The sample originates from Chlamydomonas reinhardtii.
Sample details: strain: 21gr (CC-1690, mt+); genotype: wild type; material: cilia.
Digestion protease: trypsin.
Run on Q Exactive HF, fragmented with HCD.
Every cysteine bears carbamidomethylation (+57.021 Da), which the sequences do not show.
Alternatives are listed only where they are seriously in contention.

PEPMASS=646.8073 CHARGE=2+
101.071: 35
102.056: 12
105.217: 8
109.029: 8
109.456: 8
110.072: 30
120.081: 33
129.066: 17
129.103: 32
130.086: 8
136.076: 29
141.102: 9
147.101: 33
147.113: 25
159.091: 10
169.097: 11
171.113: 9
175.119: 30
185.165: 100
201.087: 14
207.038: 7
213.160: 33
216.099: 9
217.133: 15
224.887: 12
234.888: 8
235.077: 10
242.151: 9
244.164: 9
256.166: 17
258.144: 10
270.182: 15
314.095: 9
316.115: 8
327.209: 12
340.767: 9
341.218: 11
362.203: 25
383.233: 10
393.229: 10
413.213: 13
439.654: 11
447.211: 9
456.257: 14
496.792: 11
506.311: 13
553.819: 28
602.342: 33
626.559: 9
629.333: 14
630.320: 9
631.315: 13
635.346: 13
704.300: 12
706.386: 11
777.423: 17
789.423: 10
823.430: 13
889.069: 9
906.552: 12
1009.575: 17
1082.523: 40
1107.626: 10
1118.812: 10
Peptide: EAADEAAELAFR
Confidence in the match: very likely
PTMs: none; Chemical formula: C55H85N15O21; Calculated mass: 1291.6044 Da; Precursor error: -3.4 ppm; Bond coverage: 7 of 11; Protein match: Cilia- and flagella-associated protein 53 (CFAP53, A8IRJ7); Residues: 296-307
Ions assigned: imm. F 120.08; y1 175.12; y7 777.42; b2 201.09; y4 506.31; y5 635.35; a1 102.06; y6 706.39; y3 393.23